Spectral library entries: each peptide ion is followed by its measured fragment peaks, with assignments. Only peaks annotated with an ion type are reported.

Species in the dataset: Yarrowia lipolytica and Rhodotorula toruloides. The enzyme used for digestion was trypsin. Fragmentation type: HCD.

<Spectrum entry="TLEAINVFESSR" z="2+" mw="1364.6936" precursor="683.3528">
<mz_array>120.081 173.093 175.118 183.077 187.144 197.129 201.087 215.139 243.133 262.150 314.171 344.182 349.184 397.209 415.219 478.226 500.308 528.305 576.288 625.295 724.364 741.421 821.378 838.406 951.489 1022.526 1151.568</mz_array>
<intensity_array>4 4 5 3 90 3 6 52 4 2 7 25 10 10 34 12 6 9 4 54 25 5 3 99 53 67 100</intensity_array>
<ann>"imm(F)" "int(EA-CO)" "y1" "int(EA-H2O)" "a2" "b2-H2O" "int(EA)" "b2" "int(LE)" "y2" "int(LEA)" "b3" "y3" "b4-H2O" "b4" "y4" "a5" "b5" "y10^2" "y5" "y6" "b7" "y7-NH3" "y7" "y8" "y9" "y10"</ann>
</Spectrum>
Confidence: 0.99

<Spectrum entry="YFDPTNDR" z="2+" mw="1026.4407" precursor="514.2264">
<mz_array>120.080 136.075 158.092 175.118 213.086 263.102 283.144 301.648 311.139 359.161 426.166 505.238 585.263 602.289 717.315 864.383</mz_array>
<intensity_array>13 63 12 11 2 3 64 8 15 3 13 7 3 100 61 16</intensity_array>
<ann>"imm(F)" "imm(Y)" "y1-NH3" "y1" "int(DP)" "int(FD)" "a2" "y5^2" "b2" "y6^2" "b3" "y4" "y5-NH3" "y5" "y6" "y7"</ann>
</Spectrum>
Confidence: 0.98